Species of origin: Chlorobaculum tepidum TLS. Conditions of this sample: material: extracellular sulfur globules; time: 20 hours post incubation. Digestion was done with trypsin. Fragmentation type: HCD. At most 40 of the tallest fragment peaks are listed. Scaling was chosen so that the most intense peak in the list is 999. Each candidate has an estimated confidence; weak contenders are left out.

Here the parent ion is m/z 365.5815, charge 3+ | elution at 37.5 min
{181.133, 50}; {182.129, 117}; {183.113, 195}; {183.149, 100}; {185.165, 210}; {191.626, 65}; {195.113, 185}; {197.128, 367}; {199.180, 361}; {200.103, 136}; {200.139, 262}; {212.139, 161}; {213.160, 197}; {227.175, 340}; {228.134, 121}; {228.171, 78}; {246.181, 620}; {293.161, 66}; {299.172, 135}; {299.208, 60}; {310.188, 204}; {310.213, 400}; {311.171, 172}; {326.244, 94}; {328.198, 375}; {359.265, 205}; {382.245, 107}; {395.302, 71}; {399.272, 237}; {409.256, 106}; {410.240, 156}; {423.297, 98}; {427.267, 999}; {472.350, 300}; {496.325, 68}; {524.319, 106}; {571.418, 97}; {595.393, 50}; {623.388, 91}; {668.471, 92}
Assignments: 246.18 y2 | 359.27 y3 | 472.35 y4 | 571.42 y5 | 668.47 y6 | 200.14 b2 | 328.20 b3 | 427.27 b4 | 524.32 b5 | 623.39 b6 | 228.17 y2-18 | 182.13 b2-18 | 183.11 b2-17 | 310.19 b3-18 | 311.17 b3-17 | 409.26 b4-18 | 410.24 b4-17 | 399.27 a4 | 496.33 a5 | 595.39 a6 | 185.17 int VL-28 | 197.13 int VP | 199.18 int LI-28 | 200.10 int AQ | 213.16 int VL | 227.18 int LI | 228.13 int QV | 299.17 int AQV | 310.21 int PVL | 326.24 int VLI | 423.30 int PVLI
Call: KAQVPVLIVK (99%)
PTMs: none
Formula: C52H95N13O12
Calculated monoisotopic mass: 1093.7223 Da
Mass error: +0.3 ppm
Cleavages seen: 7 of 9
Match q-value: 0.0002
Taxon: Chlorobaculum tepidum
Observed mass: 1093.723 Da